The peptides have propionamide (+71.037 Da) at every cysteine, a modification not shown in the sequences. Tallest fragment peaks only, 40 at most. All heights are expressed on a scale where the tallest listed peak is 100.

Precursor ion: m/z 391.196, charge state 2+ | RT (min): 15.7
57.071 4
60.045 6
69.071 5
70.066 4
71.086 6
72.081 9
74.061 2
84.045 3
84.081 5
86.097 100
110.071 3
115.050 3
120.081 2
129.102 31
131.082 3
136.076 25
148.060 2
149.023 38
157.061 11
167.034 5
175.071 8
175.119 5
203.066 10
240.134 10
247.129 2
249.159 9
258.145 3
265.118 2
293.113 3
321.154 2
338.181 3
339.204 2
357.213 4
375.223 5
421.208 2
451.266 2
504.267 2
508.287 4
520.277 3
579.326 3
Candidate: SDAGLYR, 75%
Assigned peaks:
* 60.045 = a1
* 86.097 = immonium L/I
* 136.076 = immonium Y
* 175.071 = a2
* 175.119 = y1
* 203.066 = b2
* 321.154 = y2-17
* 338.181 = y2
* 451.266 = y3
* 508.287 = y4
* 579.326 = y5

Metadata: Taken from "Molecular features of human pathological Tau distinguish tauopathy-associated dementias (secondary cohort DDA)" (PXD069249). Sample source (organism): Homo sapiens. Peptides were generated by digestion with trypsin. How were the spectra acquired? On Q Exactive HF, using HCD.